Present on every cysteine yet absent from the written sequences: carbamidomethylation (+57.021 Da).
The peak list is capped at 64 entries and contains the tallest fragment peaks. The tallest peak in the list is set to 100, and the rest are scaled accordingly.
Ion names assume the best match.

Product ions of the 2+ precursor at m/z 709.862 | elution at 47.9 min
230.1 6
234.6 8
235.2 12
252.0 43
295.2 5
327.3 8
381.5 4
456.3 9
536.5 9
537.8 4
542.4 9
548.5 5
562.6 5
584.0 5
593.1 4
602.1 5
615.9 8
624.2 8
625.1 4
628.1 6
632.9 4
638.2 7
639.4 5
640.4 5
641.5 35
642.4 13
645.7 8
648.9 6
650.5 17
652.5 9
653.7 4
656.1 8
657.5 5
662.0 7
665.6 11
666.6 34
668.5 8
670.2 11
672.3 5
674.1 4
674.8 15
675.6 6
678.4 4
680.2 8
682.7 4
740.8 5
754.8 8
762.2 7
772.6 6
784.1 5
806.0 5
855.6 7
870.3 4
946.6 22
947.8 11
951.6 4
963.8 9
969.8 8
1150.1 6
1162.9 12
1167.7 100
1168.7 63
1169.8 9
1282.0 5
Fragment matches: 542.4 (y4), 641.5 (y5), 855.6 (y7), 969.8 (y8), 1167.7 (y10), 1282.0 (y11), 252.0 (b2), 665.6 (b6), 951.6 (y8-H2O), 235.2 (b2-NH3), 642.4 (y5 iso1), 1168.7 (y10 iso1)
Best hit: HNPTNTIVYFGR
Estimated confidence: 0.99
Next best: none found
Mods: none
Elemental formula: C64H95N19O18
Explained intensity: 44%
Cleavages seen: 7 of 11
Neutral mass: 1417.709 Da
Residues the ladder does not order: P3-T4, Y9-R12

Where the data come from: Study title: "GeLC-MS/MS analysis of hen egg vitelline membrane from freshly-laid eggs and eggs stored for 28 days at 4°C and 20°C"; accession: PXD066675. The material is from Gallus gallus. Proteolysis: trypsin. Spectrometer: LTQ Orbitrap Velos. Low-resolution MS/MS; allow 0.5 m/z on fragment masses.